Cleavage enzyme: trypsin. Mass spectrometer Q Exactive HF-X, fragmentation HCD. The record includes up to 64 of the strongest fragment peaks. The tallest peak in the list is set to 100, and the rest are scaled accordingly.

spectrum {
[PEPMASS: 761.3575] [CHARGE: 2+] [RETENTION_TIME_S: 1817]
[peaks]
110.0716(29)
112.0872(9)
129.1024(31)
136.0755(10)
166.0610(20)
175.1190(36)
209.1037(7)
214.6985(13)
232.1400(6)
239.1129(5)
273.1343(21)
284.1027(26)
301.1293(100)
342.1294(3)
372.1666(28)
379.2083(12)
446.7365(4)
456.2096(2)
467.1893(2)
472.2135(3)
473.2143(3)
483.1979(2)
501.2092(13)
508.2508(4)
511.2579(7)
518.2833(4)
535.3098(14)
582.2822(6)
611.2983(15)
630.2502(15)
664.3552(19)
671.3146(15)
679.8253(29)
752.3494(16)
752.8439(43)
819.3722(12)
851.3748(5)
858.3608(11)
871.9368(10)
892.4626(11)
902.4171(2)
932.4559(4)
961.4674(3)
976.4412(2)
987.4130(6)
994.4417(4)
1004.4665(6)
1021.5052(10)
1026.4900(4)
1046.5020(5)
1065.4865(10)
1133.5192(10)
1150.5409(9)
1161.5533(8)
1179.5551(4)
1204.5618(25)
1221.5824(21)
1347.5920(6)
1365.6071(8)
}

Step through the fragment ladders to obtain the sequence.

A precursor at m/z 761.3575 with charge 2+ means a neutral mass of 1520.700 Da.

For the y series, read from the C-terminus and start from water plus a proton (19.018):
y1 175.1190: +156.1012 = R
y2 232.1400: +57.0210 = G
y3 379.2083: +147.0683 = F
y4 535.3098: +156.1015 = R
y5 664.3552: +129.0454 = E
y7 892.4626: +228.1074 = possibly D + L/I, or E + V, or M + P
y8 1021.5052: +129.0426 = E
y9 1150.5409: +129.0357 = E
y10 1221.5824: +71.0415 = A
Gap between the last y ion and the whole peptide (MH+): 300.13 = possibly H + Y, or N + W

Reading the b ions from the N-terminus, with a proton (1.007) as the start:
b2 301.1293: +300.1220 = possibly H + Y, or N + W
b3 372.1666: +71.0373 = A
b4 501.2092: +129.0426 = E
b5 630.2502: +129.0410 = E
b7 858.3608: +228.1106 = possibly D + L/I, or E + V, or M + P
b8 987.4130: +129.0522 = E
b(n) 1347.5920: +360.1790 = an unread stretch
Remainder from the last b ion to MH+ minus water: 156.11 = R

These singly charged ions give only part of the sequence: (300.1220 Da)AEE(228.1106 Da)ERFGR.

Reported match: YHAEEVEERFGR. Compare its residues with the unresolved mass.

- YH: calculated 300.122, observed 300.1220
- VE: calculated 228.111, observed 228.1106
Calculated mass 1520.701 Da; observed 1520.700 Da.

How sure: 0.99
Ions assigned: Imm-H = 110.07, Imm-R-NH3 = 112.09, Imm-Y = 136.08, y1 = 175.12, internal-HA = 209.10, y2 = 232.14, a2 = 273.13, b2 = 301.13, b3 = 372.17, y3 = 379.21, y7++ = 446.74, internal-HAEE = 467.19, a4 = 473.21, b4-H2O = 483.20, b4 = 501.21, y8++ = 511.26, y4-NH3 = 518.28, y4 = 535.31, y10++ = 611.30, b5 = 630.25, y5 = 664.36, y11-NH3++ = 671.31, y11++ = 679.83, precursor-H2O++ = 752.35, precursor-NH3++ = 752.84, b7 = 858.36, y7 = 892.46, b8 = 987.41, y8 = 1021.51, y9-NH3 = 1133.52, y9 = 1150.54, y10-NH3 = 1204.56, y10 = 1221.58, b11 = 1347.59